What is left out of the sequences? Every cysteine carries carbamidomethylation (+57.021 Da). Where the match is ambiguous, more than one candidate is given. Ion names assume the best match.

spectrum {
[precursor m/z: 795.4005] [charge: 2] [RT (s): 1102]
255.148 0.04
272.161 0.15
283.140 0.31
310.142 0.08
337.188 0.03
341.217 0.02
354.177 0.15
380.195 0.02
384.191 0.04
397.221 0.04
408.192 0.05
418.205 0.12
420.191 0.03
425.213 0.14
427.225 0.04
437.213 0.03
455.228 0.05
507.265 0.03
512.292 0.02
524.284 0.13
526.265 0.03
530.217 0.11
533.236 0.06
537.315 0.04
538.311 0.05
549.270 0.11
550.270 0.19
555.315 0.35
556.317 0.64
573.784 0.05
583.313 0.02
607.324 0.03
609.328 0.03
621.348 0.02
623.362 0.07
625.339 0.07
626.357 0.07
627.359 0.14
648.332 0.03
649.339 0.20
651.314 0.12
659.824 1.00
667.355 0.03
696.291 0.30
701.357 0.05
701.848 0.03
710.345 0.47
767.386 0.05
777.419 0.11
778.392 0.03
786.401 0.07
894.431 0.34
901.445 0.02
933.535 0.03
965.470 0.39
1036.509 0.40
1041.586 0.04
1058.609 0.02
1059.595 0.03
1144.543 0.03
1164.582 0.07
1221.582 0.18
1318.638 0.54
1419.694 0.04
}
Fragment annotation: 418.21 y3 | 533.24 y4 | 696.29 y5 | 894.43 y7 | 965.47 y8 | 1036.51 y9 | 1164.58 y10 | 1221.58 y11 | 1318.64 y12 | 659.82 y12^2 | 1419.69 y13 | 710.35 y13^2 | 272.16 b3 | 625.34 b7 | 573.78 y10-18^2 | 651.31 y12-17^2 | 607.32 b7-18 | 777.42 b9-18 | 786.40 p-18^2 | 283.14 internal PGQ | 341.22 internal AAVV | 354.18 internal PGQA | 384.19 internal TPGQ | 425.21 internal PGQAA | 524.28 internal PGQAAV
Proposed sequence: AVTPGQAAVVYDQDR [secure]
Modified residues: none | Matched intensity: 65% | Bonds covered: 10 of 14 | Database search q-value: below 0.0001 | Source protein: tRNA-specific 2-thiouridylase MnmA (mnmA, Q1D6N0) | Protein positions: 326-340 | Taxon: Myxococcus xanthus | Precursor neutral mass: 1588.786 Da

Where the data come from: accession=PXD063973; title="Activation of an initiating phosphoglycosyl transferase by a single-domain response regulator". The sample was taken from Myxococcus xanthus DK 1622. Experimental condition: strain: DK1622 background; material: cells. The peptides result from digestion with trypsin. Data were collected with HCD fragmentation on Orbitrap Exploris 480.